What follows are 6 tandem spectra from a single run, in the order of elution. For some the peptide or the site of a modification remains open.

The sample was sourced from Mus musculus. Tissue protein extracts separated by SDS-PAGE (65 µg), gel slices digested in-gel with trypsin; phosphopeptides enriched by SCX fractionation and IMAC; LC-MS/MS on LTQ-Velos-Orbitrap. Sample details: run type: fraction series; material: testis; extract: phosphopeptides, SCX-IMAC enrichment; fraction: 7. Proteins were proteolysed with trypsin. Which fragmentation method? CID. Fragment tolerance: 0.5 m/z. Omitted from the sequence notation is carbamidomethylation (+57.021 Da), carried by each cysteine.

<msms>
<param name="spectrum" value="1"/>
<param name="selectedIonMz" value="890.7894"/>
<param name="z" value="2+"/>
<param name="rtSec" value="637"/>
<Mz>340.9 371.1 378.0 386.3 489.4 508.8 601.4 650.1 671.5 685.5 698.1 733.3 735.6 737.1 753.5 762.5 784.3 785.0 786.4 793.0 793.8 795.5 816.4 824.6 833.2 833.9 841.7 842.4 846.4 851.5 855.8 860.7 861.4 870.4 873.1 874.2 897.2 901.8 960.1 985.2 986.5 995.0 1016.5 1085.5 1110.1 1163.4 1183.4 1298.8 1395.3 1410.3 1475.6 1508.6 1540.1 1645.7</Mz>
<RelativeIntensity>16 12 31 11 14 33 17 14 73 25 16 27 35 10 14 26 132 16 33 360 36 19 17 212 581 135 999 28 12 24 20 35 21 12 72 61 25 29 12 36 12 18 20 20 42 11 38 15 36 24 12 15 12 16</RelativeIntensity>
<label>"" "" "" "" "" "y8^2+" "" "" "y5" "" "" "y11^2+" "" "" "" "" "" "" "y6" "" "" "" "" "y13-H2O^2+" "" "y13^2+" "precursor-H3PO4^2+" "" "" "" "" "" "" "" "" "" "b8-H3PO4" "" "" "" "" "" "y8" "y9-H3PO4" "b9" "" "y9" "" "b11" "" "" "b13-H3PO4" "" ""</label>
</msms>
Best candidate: NSNS(ph)DS(ph)DDDERPNR (90%); else NS(ph)NSDS(ph)DDDERPNR (10%)
Too few site-determining ions to place the modification firmly.
Modified residues: phosphorylation on S4 and phosphorylation on S6; Theoretical neutral mass: 1779.5734 Da; Matched intensity: 48%

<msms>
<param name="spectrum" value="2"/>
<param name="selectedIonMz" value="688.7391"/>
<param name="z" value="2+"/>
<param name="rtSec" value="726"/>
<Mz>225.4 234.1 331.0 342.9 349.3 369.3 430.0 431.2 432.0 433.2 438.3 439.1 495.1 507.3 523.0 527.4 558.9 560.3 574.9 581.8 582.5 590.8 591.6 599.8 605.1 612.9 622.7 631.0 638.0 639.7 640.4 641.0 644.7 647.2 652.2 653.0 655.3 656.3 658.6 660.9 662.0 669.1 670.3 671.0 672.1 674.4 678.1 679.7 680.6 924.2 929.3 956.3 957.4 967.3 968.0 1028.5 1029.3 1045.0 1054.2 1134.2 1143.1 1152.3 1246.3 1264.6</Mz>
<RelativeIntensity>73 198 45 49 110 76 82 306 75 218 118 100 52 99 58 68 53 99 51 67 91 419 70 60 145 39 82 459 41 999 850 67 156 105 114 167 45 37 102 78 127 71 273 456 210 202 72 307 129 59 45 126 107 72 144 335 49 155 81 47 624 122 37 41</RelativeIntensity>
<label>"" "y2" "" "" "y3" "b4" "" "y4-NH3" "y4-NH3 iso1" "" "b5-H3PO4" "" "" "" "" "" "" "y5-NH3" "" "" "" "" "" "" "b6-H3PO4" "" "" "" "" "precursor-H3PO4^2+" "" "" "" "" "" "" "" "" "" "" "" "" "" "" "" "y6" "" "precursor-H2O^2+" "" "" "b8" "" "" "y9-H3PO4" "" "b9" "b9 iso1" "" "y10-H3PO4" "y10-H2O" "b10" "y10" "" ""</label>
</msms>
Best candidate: SHSGS(ph)S(ph)PEVDSK (70%); else SHS(ph)GSS(ph)PEVDSK (25%)
Too few site-determining ions to place the modification firmly.

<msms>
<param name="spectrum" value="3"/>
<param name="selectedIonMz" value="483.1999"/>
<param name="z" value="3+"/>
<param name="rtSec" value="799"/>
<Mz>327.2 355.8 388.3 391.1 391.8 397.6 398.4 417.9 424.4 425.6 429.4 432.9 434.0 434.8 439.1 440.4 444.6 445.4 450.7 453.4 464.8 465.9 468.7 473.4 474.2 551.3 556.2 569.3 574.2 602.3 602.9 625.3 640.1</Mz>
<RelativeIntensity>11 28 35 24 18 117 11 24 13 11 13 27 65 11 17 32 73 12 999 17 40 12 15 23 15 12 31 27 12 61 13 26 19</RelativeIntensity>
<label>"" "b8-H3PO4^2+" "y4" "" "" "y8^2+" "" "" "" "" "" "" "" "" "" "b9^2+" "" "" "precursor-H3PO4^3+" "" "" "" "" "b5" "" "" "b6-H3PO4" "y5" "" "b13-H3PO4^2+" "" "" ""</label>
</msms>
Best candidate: AKGSET(ph)PGAT(ph)PGSK (65%); else AKGSET(ph)PGATPGS(ph)K (10%); else AKGS(ph)ETPGAT(ph)PGSK (10%); else other (15%)
Too few site-determining ions to place the modification firmly.

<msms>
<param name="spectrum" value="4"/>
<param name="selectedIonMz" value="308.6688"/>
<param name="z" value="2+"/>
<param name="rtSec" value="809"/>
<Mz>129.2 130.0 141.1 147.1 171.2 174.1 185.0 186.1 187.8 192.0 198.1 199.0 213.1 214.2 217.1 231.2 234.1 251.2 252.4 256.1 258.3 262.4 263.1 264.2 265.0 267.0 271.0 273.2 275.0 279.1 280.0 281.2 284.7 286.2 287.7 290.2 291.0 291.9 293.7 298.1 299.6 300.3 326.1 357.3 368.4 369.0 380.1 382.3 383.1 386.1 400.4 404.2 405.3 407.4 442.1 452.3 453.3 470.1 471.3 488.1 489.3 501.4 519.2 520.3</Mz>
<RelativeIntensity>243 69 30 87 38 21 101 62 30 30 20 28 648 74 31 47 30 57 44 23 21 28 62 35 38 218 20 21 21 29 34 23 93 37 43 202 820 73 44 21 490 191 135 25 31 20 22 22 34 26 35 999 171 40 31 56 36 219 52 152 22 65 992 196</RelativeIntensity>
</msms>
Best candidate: unknown

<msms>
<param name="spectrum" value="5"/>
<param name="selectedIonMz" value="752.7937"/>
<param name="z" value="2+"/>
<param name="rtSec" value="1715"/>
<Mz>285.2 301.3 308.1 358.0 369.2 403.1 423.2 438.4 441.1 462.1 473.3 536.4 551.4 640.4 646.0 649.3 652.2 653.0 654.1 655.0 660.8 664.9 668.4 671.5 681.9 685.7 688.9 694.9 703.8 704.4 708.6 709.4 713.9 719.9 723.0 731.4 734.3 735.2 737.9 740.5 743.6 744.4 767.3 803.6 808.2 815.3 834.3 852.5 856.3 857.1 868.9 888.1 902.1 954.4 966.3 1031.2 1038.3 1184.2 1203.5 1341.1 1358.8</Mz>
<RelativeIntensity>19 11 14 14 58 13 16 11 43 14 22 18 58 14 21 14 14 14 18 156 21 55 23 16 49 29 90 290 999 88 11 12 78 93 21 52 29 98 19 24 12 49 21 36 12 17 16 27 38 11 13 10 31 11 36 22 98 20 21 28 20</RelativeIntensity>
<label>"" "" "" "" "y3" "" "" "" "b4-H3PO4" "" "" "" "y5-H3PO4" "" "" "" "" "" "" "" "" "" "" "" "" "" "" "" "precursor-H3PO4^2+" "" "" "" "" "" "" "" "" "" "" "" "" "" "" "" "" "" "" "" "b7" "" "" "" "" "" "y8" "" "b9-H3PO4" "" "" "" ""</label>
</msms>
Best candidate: RQSS(ph)DSDLS(ph)PPR (40%); else RQS(ph)SDSDLS(ph)PPR (30%); else other (30%)
Too few site-determining ions to place the modification firmly.

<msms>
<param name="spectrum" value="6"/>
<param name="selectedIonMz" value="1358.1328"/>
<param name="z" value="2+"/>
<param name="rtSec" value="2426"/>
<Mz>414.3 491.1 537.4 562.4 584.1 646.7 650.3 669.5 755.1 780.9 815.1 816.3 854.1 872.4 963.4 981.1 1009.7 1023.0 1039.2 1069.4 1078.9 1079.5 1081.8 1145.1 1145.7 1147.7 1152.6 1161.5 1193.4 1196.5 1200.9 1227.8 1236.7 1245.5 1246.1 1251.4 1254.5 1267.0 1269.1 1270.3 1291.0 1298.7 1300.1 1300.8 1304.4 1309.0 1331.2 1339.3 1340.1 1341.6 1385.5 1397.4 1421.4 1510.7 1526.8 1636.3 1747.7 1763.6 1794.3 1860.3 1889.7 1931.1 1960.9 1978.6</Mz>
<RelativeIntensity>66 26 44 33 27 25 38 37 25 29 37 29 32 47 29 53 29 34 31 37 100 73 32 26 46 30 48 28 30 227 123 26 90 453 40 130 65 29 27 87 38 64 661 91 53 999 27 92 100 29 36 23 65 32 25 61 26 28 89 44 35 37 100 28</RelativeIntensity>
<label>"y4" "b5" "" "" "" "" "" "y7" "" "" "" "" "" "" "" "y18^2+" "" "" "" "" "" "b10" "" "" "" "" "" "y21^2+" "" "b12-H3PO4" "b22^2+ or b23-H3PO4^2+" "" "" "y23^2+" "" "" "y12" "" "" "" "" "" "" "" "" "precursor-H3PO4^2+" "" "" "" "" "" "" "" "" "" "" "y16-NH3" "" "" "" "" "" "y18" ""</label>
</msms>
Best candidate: KPPAPPS(ph)PVQSQS(ph)PSTNWSPAVPAK (50%); else KPPAPPS(ph)PVQSQSPSTNWS(ph)PAVPAK (15%); else KPPAPPS(ph)PVQS(ph)QSPSTNWSPAVPAK (15%); else other (20%)
Too few site-determining ions to place the modification firmly.